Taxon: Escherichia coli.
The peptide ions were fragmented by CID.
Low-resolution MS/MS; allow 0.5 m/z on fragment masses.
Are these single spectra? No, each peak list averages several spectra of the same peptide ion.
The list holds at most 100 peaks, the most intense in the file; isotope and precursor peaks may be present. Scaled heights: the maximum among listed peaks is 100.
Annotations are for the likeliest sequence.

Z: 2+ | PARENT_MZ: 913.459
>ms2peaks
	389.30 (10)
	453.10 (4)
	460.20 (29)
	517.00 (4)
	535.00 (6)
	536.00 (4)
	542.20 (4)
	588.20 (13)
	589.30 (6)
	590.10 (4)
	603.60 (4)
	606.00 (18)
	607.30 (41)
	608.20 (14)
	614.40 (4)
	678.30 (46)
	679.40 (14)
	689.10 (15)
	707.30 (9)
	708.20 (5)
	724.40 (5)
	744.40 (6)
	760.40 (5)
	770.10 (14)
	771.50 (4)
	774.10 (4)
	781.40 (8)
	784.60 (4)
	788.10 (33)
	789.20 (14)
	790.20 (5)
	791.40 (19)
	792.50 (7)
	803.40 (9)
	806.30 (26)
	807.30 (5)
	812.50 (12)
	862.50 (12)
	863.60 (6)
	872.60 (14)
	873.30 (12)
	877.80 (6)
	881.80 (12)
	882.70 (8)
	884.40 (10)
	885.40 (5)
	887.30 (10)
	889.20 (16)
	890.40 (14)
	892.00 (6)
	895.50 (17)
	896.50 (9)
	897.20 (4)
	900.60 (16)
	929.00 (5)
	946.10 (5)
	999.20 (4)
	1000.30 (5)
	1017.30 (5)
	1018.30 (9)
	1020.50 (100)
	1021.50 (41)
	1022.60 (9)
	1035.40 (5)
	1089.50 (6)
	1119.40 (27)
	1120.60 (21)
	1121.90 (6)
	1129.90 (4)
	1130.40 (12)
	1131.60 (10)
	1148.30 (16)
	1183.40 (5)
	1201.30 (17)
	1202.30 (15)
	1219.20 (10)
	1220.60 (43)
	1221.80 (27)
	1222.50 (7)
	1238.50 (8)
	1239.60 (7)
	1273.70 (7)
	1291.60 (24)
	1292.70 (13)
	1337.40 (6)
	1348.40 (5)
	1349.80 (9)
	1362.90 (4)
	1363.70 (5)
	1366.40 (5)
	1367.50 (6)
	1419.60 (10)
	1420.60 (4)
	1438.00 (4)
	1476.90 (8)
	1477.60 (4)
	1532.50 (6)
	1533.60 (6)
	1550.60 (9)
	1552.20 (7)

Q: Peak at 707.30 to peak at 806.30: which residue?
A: Observed 99.00, residue mass 99.07, matched to valine (V).

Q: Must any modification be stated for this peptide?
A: Yes, namely oxidation on M3.

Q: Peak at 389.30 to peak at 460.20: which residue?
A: The residue mass of alanine (A) is 71.04, which matches the gap of 70.90.

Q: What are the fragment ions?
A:
389.30: y3 +ITR
460.20: y4 +A
607.30: y5 +F
678.30: y6 +A
791.40: y7 +L
862.50: y8 +A
1020.50: y10 +TG
1220.60: y12 +TV
1291.60: y13 +A
812.50: y17++
535.00: b6
606.00: b7 +A
707.30: b8 +T
806.30: b9 +V
1035.40: b12 +TGA
1148.30: b13 +L
1366.40: b15 +AF
1550.60: b17 +AI
1273.70: y13-H2O
517.00: b6-H2O
588.20: b7-H2O
689.10: b8-H2O
889.20: b10-H2O
1017.30: b12-H2O
1130.40: b13-H2O
1419.60: b16-H2O or y15
608.20: y5 M+1
679.40: y6 M+1
708.20: b8 M+1
792.50: y7 M+1
807.30: b9 M+1
863.60: y8 M+1
1021.50: y10 M+1
1131.60: b13-H2O M+1
1292.70: y13 M+1

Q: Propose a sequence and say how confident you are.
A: SDM[Oxidation]GGAATVTGALAFAITR
Conf.: confident, 99%